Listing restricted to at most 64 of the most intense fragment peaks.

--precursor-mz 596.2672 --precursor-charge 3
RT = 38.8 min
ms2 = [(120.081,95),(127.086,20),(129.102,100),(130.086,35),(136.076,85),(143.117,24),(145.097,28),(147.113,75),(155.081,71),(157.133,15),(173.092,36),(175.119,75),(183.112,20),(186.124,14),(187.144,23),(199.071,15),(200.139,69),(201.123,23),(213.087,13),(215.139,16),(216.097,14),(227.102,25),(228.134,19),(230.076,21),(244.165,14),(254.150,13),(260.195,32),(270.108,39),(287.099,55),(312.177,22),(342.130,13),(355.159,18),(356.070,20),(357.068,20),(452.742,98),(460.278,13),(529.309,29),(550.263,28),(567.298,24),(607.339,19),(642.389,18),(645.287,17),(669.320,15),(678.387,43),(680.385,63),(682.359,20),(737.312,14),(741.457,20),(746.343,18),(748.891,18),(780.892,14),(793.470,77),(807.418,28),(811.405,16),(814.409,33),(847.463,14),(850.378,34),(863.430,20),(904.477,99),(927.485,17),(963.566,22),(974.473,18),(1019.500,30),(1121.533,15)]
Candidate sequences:
* NEM(+15.99)QFFYEEQLHR: firm
Modified residues: oxidation on M3
Elemental formula: C79H111N21O25S
Calculated monoisotopic mass: 1785.7781 Da
Share of listed intensity explained: 17%
Cleavages seen: 6 of 12
Neutral mass: 1785.780 Da
Residues whose order the peaks leave open: N1-F5, E9-L11
Identified fragments: 175.119 (y1), 312.177 (y2), 682.359 (y5), 811.405 (y6), 974.473 (y7), 1121.533 (y8), 216.097 (a2), 120.081 (F immonium), 136.076 (Y immonium)

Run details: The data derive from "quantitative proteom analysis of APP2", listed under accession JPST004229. The biological material was derived from Arabidopsis thaliana. The enzyme used for digestion was trypsin. Acquired on Orbitrap Exploris 480 with HCD.